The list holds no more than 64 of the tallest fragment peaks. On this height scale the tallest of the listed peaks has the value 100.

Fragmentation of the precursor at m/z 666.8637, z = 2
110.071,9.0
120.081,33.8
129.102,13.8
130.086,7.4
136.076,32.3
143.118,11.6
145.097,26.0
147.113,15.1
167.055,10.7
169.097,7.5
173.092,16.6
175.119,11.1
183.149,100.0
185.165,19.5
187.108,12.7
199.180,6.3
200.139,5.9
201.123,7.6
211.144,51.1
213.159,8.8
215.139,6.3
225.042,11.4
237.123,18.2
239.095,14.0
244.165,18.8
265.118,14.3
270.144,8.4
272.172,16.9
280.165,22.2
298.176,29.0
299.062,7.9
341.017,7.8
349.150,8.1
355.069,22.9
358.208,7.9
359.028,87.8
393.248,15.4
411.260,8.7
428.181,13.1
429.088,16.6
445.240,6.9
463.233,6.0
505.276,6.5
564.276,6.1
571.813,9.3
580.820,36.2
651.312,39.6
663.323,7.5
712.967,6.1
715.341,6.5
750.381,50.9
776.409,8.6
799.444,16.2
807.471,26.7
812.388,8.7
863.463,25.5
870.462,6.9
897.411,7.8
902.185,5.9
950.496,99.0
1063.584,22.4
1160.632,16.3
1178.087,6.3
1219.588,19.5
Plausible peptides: {"TAPLSIVSTNMAK": "secure, 99%"}
Modified residues: none
Molecular formula: C57H101N15O19S
Precursor error: +0.7 ppm
Cleavages seen: 9 of 12
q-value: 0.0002
From protein: Uncharacterized protein (A0A0F7SU17)
Protein's organism: Phaffia rhodozyma
Measured neutral mass: 1331.713 Da
Order not fixed by the main ion series: T1-A2, N10-A12
What each peak is:
* 147.113 = y1
* 463.233 = y4
* 564.276 = y5
* 651.312 = y6
* 750.381 = y7
* 863.463 = y8
* 950.496 = y9
* 1063.584 = y10
* 1160.632 = y11
* 580.820 = y11²⁺
* 173.092 = b2
* 270.144 = b3
* 129.102 = y1-H2O
* 130.086 = y1-NH3
* 200.139 = y2-H2O
* 201.123 = y2-NH3
* 571.813 = y11-H2O²⁺
* 145.097 = a2
* 280.165 = int. PLS-H2O
* 298.176 = int. PLS
* 411.260 = int. PLSI

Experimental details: Taxon: Phaffia rhodozyma. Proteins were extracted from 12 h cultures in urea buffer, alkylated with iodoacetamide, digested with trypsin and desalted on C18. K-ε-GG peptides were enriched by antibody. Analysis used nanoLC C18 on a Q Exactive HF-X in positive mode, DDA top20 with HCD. Sample details: strain: CBS 6938; genotype: wild type; material: cells; time: 12 h culture; extract: K-ε-GG ubiquitin remnant peptide enrichment. For digestion, trypsin was used. Instrument used: Q Exactive HF-X. Fragmentation used: HCD.